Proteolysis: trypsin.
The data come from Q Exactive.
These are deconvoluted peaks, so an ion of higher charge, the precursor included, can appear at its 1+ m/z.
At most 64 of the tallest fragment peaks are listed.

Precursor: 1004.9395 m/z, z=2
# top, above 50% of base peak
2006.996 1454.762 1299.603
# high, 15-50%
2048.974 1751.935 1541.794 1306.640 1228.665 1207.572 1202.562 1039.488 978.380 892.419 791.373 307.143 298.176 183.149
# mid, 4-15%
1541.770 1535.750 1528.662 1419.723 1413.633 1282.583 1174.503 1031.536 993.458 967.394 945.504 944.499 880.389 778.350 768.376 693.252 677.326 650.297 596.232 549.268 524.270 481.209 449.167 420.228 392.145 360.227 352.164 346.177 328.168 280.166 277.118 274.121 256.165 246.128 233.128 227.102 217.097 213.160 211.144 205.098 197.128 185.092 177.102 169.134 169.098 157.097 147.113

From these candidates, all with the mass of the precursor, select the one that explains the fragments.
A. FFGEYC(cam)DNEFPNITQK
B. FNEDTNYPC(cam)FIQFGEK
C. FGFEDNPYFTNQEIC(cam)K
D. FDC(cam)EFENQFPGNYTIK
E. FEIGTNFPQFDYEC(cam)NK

C. Matching b and y ions: 4 for A, 1 for B, 17 for C, 1 for D and 2 for E.

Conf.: 0.99
Assignments: {"147.11": "y1", "177.10": "a2", "205.10": "b2", "307.14": "y2", "352.16": "b3", "392.15": "int(FED)", "420.23": "y3", "449.17": "int(GFED)", "481.21": "b4", "549.27": "y4", "596.23": "b5", "650.30": "y10^2", "677.33": "y5", "693.25": "b6-NH3", "791.37": "y6", "892.42": "y7", "1039.49": "y8", "1202.56": "y9", "1282.58": "y10-NH3", "1299.60": "y10", "1413.63": "y11", "1528.66": "y12"}